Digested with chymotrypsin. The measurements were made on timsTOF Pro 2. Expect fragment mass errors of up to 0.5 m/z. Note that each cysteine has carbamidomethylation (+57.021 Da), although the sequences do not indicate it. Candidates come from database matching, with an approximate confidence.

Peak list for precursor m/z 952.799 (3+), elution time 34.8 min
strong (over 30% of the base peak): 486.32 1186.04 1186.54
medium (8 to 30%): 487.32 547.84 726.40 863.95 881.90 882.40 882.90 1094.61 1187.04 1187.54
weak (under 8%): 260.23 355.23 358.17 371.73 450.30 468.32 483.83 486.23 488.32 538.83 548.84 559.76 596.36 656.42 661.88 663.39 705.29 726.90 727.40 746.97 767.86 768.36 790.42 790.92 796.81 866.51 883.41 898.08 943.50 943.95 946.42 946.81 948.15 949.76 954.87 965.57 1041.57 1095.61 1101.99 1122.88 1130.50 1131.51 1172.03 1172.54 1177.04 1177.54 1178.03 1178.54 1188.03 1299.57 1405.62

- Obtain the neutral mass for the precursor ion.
  A neutral mass of 2855.375 Da follows from (m/z − 1.00728) × 3.

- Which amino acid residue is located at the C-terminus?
  Leucine or isoleucine [L/I].

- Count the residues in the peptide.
  25 amino acid residues.

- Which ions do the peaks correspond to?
  486.32 is y4 | 1186.54 is b21 2+ | 487.32 is y4 M+1 | 881.90 is y15 2+ | 547.84 is b10 2+ | 1094.61 is b10 | 726.40 is b13 2+ | 863.95 is b15 2+ | 790.42 is b14 2+ | 1130.50 is y10 | 596.36 is b11 2+ | 1095.61 is b10 M+1 | 1131.51 is y10 M+1 | 866.51 is b8 | 946.42 is y16 2+ | 260.23 is y2 | 965.57 is b9 | 468.32 is y4-H2O | 767.86 is y13 2+ | 656.42 is y6 | 661.88 is b12 2+ | 1101.99 is y19 2+ | 1405.62 is y12

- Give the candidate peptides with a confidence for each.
  TTTPRPVIVEPMEQFDDEDGLPEKL [firm, 99%]

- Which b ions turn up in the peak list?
  b8, b9, b10, b11, b12, b13, b14, b15 and b21.